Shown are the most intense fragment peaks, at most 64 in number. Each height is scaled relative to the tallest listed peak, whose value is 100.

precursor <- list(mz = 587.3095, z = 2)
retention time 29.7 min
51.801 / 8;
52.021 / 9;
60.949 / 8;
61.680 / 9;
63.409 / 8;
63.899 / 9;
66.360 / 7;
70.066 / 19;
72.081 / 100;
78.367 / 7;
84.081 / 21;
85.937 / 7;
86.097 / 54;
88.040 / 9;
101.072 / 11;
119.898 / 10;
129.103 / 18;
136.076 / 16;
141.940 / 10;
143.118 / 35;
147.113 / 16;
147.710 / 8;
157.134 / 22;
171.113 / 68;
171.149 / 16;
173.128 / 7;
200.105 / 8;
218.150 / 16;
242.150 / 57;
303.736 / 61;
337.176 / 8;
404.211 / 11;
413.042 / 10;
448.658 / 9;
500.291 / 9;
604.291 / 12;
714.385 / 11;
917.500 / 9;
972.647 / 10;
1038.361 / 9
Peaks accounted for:
* 147.113 = y1 +K
* 218.150 = y2 +A
* 404.211 = y4 +GE
* 604.291 = y6 +AE
* 171.113 = b2 +VA
* 242.150 = b3 +A
* 129.103 = y1-H2O
* 143.118 = a2
* 200.105 = int QA
* 72.081 = Imm-V
* 84.081 = Imm-K-NH3
* 86.097 = Imm-L/I
* 101.072 = Imm-Q
Peptide candidates:
- VAAISQAEGEAK [secure, 99%]
Modified residues: none
Formula: C49H84N14O19
Monoisotopic mass: 1172.6037 Da
Error: +0.6 ppm
Intensity explained: 57%
Cleavages seen: 6 of 11
Observed mass: 1172.604 Da
Residues the ladder does not order: V1-A2, I4-Q6, A7-E8, G9-E10

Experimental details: Sample from Fructobacillus tropaeoli. Sample conditions: strain: CRL 2034; material: cell-free extract; medium: MRSf; time: 24 h growth; extract: size-exclusion chromatography selenium peak fraction, trypsin digest. The protein sample was treated with trypsin for digestion. Setup: Q Exactive HF, HCD.